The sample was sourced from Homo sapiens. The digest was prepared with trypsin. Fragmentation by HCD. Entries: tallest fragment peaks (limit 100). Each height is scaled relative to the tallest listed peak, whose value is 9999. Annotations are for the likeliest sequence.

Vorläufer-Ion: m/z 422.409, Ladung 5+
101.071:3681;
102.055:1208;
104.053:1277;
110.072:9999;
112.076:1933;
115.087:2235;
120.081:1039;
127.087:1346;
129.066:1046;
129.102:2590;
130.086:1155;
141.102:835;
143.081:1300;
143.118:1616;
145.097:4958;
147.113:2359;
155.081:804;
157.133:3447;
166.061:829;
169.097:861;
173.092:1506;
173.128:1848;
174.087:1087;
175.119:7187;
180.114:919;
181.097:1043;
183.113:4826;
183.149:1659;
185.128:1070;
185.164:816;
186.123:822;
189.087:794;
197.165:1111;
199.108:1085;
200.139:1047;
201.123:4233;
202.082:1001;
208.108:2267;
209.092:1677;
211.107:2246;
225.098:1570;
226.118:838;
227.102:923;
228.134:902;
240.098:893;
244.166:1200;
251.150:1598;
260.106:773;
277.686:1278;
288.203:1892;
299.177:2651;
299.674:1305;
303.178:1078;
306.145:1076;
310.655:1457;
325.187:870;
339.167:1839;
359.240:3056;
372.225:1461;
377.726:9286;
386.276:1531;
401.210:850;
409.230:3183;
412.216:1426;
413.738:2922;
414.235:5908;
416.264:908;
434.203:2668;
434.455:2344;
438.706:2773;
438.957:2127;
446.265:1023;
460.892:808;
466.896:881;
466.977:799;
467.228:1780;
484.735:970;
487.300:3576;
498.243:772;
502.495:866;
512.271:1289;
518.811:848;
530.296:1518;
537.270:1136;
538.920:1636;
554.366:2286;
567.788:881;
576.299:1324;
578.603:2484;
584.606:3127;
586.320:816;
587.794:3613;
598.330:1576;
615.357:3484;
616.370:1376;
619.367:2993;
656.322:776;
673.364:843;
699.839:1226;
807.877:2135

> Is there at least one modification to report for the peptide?
The answer is no.

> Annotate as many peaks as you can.
m/z 110.07: immonium H
m/z 175.12: y1
m/z 145.10: a2
m/z 101.07: immonium Q
m/z 587.79: y9²⁺
m/z 584.61: y14³⁺
m/z 807.88: y13²⁺
m/z 467.23: internal LHSE
m/z 538.92: y13³⁺
m/z 173.09: b2
m/z 699.84: y11²⁺
m/z 102.06: immonium E
m/z 537.27: y8²⁺
m/z 303.18: y2
m/z 416.26: y3
m/z 466.90: y11³⁺
m/z 673.36: y5
m/z 226.12: b3-H2O
m/z 155.08: b2-H2O
m/z 656.32: y10²⁺

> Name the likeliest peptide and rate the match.
TAALHSESHTERDQEIQR - 99%

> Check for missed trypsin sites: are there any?
1 missed, following R12.

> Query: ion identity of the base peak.
m/z 110.072 is identified as immonium H, representing the immonium ion of histidine.